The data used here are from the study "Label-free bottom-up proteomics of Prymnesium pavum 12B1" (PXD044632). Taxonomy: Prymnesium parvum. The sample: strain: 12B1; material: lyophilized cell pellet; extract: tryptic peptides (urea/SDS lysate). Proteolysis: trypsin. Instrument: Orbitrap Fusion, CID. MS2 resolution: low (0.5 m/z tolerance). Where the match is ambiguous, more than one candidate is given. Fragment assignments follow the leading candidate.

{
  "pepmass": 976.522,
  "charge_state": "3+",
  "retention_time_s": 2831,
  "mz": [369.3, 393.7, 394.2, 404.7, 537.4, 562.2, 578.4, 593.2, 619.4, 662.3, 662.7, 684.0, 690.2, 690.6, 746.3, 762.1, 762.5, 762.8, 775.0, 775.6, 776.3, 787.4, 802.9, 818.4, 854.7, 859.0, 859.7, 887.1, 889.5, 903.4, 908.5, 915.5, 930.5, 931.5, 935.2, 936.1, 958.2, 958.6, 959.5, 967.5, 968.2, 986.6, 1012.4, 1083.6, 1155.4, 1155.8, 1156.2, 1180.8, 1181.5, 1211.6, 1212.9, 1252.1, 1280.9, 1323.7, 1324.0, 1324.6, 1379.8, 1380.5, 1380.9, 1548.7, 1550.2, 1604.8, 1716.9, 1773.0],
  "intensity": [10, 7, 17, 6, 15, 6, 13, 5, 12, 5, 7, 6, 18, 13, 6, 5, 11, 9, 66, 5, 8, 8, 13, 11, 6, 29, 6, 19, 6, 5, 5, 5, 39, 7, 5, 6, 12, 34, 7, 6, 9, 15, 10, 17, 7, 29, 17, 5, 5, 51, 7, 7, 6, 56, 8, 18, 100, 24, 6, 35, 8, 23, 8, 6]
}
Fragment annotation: y3 (369.3) | y5 (537.4) | y7 (762.5) | y9 (930.5) | y11 (1155.8) | y11^2+ (578.4) | y13 (1323.7) | y15 (1548.7) | y15^2+ (775.0) | y17 (1716.9) | y17^2+ (859.0) | y25^2+ (1252.1) | b8 (818.4) | b9 (915.5) | b10 (986.6) | b12 (1211.6) | b14 (1379.8) | b14^2+ (690.6) | b16 (1604.8) | b16^2+ (802.9) | b18 (1773.0) | b18^2+ (887.1) | a10 (958.6) | b11 or b22^2+ (1083.6) | y9 M+1 (931.5)
Candidate peptides:
1. AKPQPAPQPAPQPAPQPAPQPAPQPAPPR 99%
Modifications: none
Elemental formula: C133H207N39O36
Backbone bonds with an ion: 12 of 28
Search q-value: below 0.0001
Protein: mRNA-decapping enzyme-like protein (AB1Y20_013247, A0AB34IKP3)
Location: 188-216
Taxon: Prymnesium parvum
Measured neutral mass: 2926.544 Da